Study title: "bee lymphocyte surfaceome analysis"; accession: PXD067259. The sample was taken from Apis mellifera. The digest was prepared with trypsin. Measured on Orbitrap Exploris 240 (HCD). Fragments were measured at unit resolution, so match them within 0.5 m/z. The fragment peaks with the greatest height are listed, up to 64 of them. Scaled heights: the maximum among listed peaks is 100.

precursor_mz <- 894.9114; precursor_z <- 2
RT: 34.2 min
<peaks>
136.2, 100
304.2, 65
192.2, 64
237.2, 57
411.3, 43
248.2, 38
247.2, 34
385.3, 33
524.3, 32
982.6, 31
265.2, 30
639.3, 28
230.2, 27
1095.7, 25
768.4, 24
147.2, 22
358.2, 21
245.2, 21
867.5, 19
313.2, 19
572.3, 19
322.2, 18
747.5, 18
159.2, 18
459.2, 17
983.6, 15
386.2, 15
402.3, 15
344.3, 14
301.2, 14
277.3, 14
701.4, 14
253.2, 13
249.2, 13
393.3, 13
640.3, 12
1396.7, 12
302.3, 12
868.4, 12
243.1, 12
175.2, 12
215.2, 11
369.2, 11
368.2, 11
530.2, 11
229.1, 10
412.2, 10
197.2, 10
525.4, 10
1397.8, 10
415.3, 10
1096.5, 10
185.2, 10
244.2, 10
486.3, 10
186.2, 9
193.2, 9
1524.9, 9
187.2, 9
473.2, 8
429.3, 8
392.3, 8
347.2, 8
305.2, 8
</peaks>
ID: YTGAGDELDVEDLYTK (prob. 0.99)
Monoisotopic mass: 1787.8101 Da | Precursor mass error: -1.1 ppm | Share of listed intensity explained: 48% | Cleavages seen: 12 of 15 | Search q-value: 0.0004 | Protein match: 26S proteasome regulatory subunit 6B (LOC410026, A0A7M7GBG3) | Position in protein: 25-40 | Species: Apis mellifera | Precursor neutral mass: 1787.808 Da
Fragment matches:
- y1 +K, 147.2
- y2 +T, 248.2
- y3 +Y, 411.3
- y4 +L, 524.3
- y5 +D, 639.3
- y6 +E, 768.4
- y7 +V, 867.5
- y8 +D, 982.6
- y9 +L, 1095.7
- y12 +GDE, 1396.7
- y14 +GA, 1524.9
- b2 +YT, 265.2
- b3 +G, 322.2
- b4 +A, 393.3
- y2-H2O, 230.2
- b2-H2O, 247.2
- b3-H2O, 304.2
- a2, 237.2
- y3 isotope, 412.2
- y4 isotope, 525.4
- y5 isotope, 640.3
- y7 isotope, 868.4
- y8 isotope, 983.6
- y9 isotope, 1096.5
- y12 isotope, 1397.8